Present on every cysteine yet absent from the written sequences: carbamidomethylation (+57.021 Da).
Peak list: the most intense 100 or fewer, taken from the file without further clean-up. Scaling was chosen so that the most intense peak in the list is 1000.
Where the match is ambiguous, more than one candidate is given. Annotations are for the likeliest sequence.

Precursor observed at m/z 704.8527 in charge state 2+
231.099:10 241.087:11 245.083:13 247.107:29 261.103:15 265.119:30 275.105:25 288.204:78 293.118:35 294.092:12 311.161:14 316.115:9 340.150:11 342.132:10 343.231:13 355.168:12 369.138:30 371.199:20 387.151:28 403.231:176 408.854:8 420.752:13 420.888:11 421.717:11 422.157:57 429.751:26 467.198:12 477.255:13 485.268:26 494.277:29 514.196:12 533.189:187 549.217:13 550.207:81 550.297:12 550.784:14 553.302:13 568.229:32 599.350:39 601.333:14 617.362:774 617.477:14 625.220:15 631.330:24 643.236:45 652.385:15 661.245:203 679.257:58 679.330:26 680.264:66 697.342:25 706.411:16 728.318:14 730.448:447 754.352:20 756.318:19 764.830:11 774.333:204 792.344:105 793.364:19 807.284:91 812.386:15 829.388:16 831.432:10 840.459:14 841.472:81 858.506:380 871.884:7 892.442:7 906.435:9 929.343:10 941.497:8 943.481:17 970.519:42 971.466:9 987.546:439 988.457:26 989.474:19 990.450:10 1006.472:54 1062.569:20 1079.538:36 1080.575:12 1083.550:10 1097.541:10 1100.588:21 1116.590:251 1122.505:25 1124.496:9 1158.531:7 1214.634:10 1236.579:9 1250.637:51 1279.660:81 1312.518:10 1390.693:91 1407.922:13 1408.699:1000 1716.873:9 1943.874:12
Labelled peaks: [(288.204, "y2 +LR"), (403.231, "y3 +D"), (617.362, "y4 +K[hydroxyisobutyryl]"), (730.448, "y5 +I"), (858.506, "y6 +Q"), (429.751, "y6++"), (987.546, "y7 +E"), (494.277, "y7++"), (1116.590, "y8 +E"), (1279.660, "y9 +Y"), (293.118, "b2 +EY"), (422.157, "b3 +E"), (679.257, "b5 +EQ"), (792.344, "b6 +I"), (1006.472, "b7 +K[hydroxyisobutyryl]"), (599.350, "y4-H2O"), (841.472, "y6-NH3"), (420.752, "y6-H2O++"), (970.519, "y7-NH3"), (485.268, "y7-H2O++"), (631.330, "y9-H2O++"), (275.105, "b2-H2O"), (533.189, "b4-H2O"), (661.245, "b5-H2O"), (774.333, "b6-H2O"), (988.457, "b7-H2O"), (265.119, "a2"), (1408.699, "parent"), (369.138, "int. EEQ-H2O"), (387.151, "int. EEQ")]
Assignment: EYEEQIK[hydroxyisobutyryl]DLR, probability 90%
PTMs: hydroxyisobutyrylation on K7
Elemental formula: C61H97N15O23
Cleavages seen: 8 of 9
Protein match: GTPase IMAP family member 4 (Gimap4, Q99JY3)
Residues: 258-267
Organism: Mus musculus
Stretches of unproven order: L9-R10

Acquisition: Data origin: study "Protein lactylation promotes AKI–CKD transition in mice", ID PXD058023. Sample from Mus musculus. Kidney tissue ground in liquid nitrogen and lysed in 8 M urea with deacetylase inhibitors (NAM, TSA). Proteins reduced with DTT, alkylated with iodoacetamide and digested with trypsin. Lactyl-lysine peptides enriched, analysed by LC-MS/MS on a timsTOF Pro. Recorded for this sample: material: kidney. Protease for the digest: trypsin. Instrument = timsTOF Pro. Where isotope peaks gave a fragment's charge, it was converted to its singly charged m/z.